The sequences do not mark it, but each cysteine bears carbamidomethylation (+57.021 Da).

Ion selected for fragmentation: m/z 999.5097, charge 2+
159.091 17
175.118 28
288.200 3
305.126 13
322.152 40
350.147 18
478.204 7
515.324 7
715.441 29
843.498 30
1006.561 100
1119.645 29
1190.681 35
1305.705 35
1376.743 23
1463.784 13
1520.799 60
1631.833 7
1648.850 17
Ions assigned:
  175.118 y1 +R
  288.200 y2 +I
  515.324 y4 +NL
  715.441 y6 +SL
  843.498 y7 +Q
  1006.561 y8 +Y
  1119.645 y9 +I
  1190.681 y10 +A
  1305.705 y11 +D
  1376.743 y12 +A
  1463.784 y13 +S
  1520.799 y14 +G
  1648.850 y15 +Q
  350.147 b2 +WY
  478.204 b3 +Q
  1631.833 y15-NH3
  322.152 a2
  159.091 imm W
Suggested sequence: WYQGSADAIYQSLNLIR [99%]
Modified residues: none; Chemical formula: C91H136N24O27; Calculated mass: 1997.0007 Da; Precursor error: +2.1 ppm; Measured neutral mass: 1997.005 Da; Order taken from the database: W1-Y2, S12-L13, N14-L15

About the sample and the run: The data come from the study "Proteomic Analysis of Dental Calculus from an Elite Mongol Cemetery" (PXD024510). Sample details: organism: Homo sapiens; material: dental calculus (archaeological); extract: SP3 protein extraction, trypsin digest. Digestion of the proteins employed trypsin. Source instrument: Q Exactive.